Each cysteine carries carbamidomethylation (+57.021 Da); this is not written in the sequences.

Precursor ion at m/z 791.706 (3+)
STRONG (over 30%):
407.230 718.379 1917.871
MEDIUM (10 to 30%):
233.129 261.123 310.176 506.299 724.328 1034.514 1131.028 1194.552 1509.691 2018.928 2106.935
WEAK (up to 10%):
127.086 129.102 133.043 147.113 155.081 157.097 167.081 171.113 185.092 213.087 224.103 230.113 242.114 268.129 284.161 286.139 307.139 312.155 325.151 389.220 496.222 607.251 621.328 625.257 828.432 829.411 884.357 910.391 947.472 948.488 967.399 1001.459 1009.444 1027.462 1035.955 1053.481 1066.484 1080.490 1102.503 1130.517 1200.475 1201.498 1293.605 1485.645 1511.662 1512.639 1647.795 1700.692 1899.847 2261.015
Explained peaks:
| m/z | ion |
|---|---|
| 127.09 | int. GP-CO |
| 129.10 | y1-H2O+ |
| 133.04 | C(cam) immonium |
| 147.11 | y1+ |
| 155.08 | int. GP |
| 157.10 | int. PS-CO |
| 167.08 | int. PS-H2O |
| 171.11 | b2+ |
| 185.09 | int. PS |
| 213.09 | int. PD |
| 224.10 | int. GPS-H2O |
| 230.11 | int. TQ |
| 233.13 | int. PY-CO |
| 242.11 | int. GPS |
| 261.12 | int. PY |
| 268.13 | int. PST-H2O |
| 286.14 | int. PST |
| 310.18 | y2+ |
| 312.16 | int. PDV |
| 389.22 | y3-H2O+ |
| 407.23 | y3+ |
| 506.30 | y4+ |
| 621.33 | y5+ |
| 625.26 | int. PSSHSE |
| 718.38 | y6+ |
| 828.43 | y7-H2O+ |
| 829.41 | y7-NH3+ |
| 947.47 | y8+ |
| 1001.46 | y18-NH3++ |
| 1034.51 | y9+ |
| 1053.48 | y19++ |
| 1080.49 | b11+ |
| 1130.52 | y21++ |
| 1194.55 | y10+ |
| 1293.61 | y11+ |
| 1509.69 | y13+ |
| 1899.85 | y17-H2O+ |
| 1917.87 | y17+ |
| 2018.93 | y18+ |
Hits:
  IGPSTPSSHSEVCSTQPDVPYK 99%
Modified residues: only the fixed ones; Share of listed intensity explained: 78%; Bonds covered: 16 of 21; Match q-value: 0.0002; Source protein: Hemolin (LOC113502124, A0A7E5WF33); Position in protein: 688-709; Observed mass: 2372.096 Da

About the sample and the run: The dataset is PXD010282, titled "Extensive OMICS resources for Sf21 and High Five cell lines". The study covers Spodoptera frugiperda and Trichoplusia ni. Sample conditions: strain: High Five; material: cells; extract: tryptic peptides, high pH reversed-phase prefractionated; method: MaxQuant Andromeda peak list, HCD FTMS. Proteins were cut into peptides with trypsin. Fragment peaks have been charge-reduced to 1+ wherever their charge could be determined.